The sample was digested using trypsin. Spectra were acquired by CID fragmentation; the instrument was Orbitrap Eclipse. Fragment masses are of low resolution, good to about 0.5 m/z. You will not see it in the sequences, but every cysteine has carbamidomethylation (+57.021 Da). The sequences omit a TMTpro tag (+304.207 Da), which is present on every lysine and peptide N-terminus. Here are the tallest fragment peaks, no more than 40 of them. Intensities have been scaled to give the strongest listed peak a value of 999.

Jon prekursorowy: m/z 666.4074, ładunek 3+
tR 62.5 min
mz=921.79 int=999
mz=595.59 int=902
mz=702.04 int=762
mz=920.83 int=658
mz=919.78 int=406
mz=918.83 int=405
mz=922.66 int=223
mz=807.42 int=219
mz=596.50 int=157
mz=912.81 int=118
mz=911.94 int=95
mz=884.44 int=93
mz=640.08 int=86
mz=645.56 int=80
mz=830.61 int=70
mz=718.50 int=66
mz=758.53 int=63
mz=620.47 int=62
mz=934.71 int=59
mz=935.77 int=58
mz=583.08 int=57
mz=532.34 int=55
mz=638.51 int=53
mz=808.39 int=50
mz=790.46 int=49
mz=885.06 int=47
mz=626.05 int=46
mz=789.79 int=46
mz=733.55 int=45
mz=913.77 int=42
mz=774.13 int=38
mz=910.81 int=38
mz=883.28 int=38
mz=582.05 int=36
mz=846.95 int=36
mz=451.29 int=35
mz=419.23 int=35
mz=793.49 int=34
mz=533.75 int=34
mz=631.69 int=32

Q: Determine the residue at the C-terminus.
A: Arginine (R)

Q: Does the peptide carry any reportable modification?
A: Modifications to report: none.

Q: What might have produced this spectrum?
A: NLILKPDGSLYR (0.99)

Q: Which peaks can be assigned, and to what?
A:
* 702.04 = b7++
* 807.42 = y7+
* 911.94 = b11++
* 645.56 = b3+
* 830.61 = b10++
* 758.53 = b4+
* 620.47 = y8++
* 532.34 = b2+
* 808.39 = y7+ 13C
* 733.55 = y10++
* 774.13 = b9++
* 451.29 = y3+
* 419.23 = b1+

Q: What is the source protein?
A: Regulator of G-protein signaling 9 (RGS9, O75916), residues 91 to 102.

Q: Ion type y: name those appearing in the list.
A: y3, y7, y8 and y10.

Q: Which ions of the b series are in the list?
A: b1, b2, b3, b4, b7, b9, b10 and b11.

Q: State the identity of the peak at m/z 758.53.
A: m/z 758.53 is assigned as b4+, that is, the first 4 residues (NLIL), charge 1+.